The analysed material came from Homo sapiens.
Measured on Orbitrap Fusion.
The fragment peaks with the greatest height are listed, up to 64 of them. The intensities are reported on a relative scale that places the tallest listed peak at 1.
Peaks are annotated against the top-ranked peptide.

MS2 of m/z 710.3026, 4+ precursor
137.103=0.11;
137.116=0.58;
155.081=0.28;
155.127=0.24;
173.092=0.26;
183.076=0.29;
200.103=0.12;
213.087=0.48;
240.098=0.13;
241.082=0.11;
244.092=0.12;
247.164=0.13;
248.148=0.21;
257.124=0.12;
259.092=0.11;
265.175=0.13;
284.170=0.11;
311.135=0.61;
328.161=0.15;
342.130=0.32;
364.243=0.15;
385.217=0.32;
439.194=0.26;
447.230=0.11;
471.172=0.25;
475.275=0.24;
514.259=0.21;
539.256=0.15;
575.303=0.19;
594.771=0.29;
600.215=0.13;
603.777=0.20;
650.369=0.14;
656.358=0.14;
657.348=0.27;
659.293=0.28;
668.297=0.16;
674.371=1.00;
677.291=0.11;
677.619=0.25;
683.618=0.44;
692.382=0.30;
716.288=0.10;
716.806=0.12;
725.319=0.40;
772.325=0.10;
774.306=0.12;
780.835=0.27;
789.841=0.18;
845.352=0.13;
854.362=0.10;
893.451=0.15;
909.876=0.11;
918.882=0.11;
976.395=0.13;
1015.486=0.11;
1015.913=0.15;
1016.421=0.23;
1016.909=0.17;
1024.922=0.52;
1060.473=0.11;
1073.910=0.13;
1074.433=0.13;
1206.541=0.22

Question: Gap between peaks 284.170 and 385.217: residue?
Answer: Gap of 101.047 observed, consistent with residue mass 101.048 for threonine (T).

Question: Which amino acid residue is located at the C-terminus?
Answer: That is lysine (K).

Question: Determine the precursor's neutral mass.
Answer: Take the m/z, subtract 1.00728, multiply what remains by 4, and you get 2837.181 Da.

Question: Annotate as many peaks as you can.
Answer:
155.127	y1 +K(+8.01)
284.170	y2 +E
385.217	y3 +T
514.259	y4 +E
650.369	y5 +K(+8.01)
893.451	y7 +NE
447.230	y7++
774.306	y12++
1073.910	y17++
692.382	b6
137.116	y1-H2O
539.256	y9-H3PO4++
1206.541	y10-H3PO4
603.777	y10-H3PO4++
668.297	y11-H3PO4++
725.319	y12-H3PO4++
789.841	y13-H3PO4++
854.362	y14-H3PO4++
918.882	y15-H3PO4++
976.395	y16-H3PO4++
1024.922	y17-H3PO4++
183.076	b2-H2O
311.135	b3-H2O
439.194	b4-H2O
575.303	b5-H2O
674.371	b6-H2O
1015.486	b9-H2O
173.092	a2
200.103	AQ internal
213.087	PD internal
241.082	EE-H2O internal
244.092	EN internal
257.124	QQ internal
259.092	EE internal
265.175	QK(+8.01) internal
328.161	AQQ internal
342.130	PDE internal
364.243	QK(+8.01)V internal
471.172	PDEE internal
600.215	PDEEE internal

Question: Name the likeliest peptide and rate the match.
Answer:
- EAQQK(+8.01)VPDEEENEES(+79.97)DNEK(+8.01)ETEK(+8.01): very strong

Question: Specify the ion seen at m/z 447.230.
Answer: Ion y7++ is the peak at m/z 447.230: the last 7 residues (NEKETEK), charge 2+.

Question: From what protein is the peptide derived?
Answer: DNA topoisomerase 2-alpha (TOP2A, P11388), residues 1092 to 1114.

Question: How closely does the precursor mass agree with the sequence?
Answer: The theoretical m/z is 710.3029, which gives an error of -0.5 ppm.

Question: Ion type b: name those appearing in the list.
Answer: b6.